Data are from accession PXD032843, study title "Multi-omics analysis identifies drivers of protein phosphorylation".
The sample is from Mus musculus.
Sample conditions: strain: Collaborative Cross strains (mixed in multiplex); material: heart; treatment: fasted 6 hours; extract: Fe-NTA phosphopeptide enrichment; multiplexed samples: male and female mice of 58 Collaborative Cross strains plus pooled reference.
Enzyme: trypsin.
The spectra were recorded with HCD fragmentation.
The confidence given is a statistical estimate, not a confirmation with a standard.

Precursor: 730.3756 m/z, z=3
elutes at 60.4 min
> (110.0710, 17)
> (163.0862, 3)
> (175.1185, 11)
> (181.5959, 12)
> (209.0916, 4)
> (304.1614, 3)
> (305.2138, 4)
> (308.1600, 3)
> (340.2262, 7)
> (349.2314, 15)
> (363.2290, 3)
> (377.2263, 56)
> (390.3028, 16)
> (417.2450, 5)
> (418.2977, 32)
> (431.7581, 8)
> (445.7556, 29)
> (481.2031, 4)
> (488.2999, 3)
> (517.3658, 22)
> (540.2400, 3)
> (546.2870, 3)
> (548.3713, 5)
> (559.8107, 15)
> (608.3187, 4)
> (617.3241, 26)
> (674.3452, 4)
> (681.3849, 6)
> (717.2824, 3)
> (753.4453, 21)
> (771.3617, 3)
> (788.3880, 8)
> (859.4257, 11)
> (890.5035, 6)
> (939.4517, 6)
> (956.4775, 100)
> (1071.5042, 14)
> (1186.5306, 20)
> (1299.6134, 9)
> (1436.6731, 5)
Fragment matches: no ion series assigned
Peptide call: unidentified
Measured neutral mass: 2188.105 Da